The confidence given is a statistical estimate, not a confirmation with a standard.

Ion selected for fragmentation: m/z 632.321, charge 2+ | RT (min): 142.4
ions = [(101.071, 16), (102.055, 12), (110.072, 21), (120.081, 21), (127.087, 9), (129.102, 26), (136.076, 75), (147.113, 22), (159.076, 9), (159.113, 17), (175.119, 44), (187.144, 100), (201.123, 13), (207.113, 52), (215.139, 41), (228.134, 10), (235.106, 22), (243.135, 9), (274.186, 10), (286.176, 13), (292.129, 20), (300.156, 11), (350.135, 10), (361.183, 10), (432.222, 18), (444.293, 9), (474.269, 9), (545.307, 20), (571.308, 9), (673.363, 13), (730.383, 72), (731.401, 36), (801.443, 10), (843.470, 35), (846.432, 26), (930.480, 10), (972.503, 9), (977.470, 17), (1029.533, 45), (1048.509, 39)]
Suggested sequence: AYGELGQLAADR
Probability: 99%
Also possible: n/a
Elemental formula: C54H86N16O19 | Theoretical neutral mass: 1262.6255 Da | Matched intensity: 55% | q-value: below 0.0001 | Taxon: Danio rerio | Measured neutral mass: 1262.627 Da | Order not shown by the fragments: A1-Y2, A10-D11
What each peak is:
175.119	y1+
361.183	y3+
432.222	y4+
545.307	y5+
673.363	y6+
730.383	y7+
843.470	y8+
972.503	y9+
1029.533	y10+
235.106	b2+
292.129	b3+
207.113	a2+
215.139	int(EL-CO)
243.135	int(EL)
300.156	int(GEL)
350.135	int(YGE)
101.071	Q immonium
102.055	E immonium
136.076	Y immonium

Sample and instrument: Taxonomy: Danio rerio. Digestion of the proteins employed trypsin. MS instrument: Q Exactive.